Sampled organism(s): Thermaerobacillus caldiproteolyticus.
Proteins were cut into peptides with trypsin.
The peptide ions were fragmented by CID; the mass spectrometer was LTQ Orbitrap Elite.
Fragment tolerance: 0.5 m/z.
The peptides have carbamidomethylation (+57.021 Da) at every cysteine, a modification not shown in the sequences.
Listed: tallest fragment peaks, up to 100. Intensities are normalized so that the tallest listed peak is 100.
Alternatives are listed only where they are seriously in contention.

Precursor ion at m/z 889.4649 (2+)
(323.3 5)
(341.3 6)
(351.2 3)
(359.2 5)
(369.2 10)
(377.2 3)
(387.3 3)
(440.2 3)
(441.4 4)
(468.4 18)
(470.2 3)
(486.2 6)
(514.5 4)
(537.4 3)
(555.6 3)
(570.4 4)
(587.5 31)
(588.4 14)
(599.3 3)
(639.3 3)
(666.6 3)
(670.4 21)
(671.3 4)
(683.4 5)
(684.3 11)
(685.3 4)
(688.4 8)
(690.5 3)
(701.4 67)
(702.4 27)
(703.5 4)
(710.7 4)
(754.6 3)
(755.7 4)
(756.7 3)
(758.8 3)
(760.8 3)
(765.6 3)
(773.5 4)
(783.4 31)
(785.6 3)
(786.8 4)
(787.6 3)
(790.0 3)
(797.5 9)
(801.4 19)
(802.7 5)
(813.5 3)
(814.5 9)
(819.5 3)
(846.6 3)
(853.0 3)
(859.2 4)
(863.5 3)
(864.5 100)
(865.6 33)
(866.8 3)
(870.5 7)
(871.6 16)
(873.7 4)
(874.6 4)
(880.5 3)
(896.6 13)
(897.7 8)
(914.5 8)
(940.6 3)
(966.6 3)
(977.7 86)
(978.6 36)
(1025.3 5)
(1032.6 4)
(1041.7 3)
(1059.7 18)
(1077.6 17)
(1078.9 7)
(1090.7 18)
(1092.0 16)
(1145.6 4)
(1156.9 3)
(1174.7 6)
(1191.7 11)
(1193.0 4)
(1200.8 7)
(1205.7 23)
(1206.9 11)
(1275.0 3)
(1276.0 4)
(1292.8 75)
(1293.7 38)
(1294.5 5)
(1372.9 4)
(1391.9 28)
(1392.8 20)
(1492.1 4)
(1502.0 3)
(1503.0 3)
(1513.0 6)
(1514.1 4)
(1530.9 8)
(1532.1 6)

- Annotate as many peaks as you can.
    587.5 y5
  701.4 y6
  864.5 y7
  977.7 y8
  1090.7 y9
  1205.7 y10
  1292.8 y11
  1391.9 y12
  387.3 b4
  688.4 b7
  801.4 b8
  914.5 b9
  1077.6 b10
  1191.7 b11
  1530.9 b14
  570.4 y5-NH3
  846.6 y7-H2O
  369.2 b4-H2O
  468.4 b5-H2O
  670.4 b7-H2O
  783.4 b8-H2O
  896.6 b9-H2O
  1059.7 b10-H2O
  1174.7 b11-NH3
  773.5 a8
  588.4 y5 isotope
  671.3 b7-H2O isotope
  702.4 y6 isotope
  865.6 y7 isotope
  897.7 b9-H2O isotope
  978.6 y8 isotope
  1293.7 y11 isotope
  1392.8 y12 isotope

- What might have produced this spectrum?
  EGTVVSDIIYNPLETK
Confidence: 0.99
Runners-up: none

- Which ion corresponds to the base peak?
  m/z 864.5, ion y7, the last 7 residues (YNPLETK), charge 1+.

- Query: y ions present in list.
  y5, y6, y7, y8, y9, y10, y11 and y12.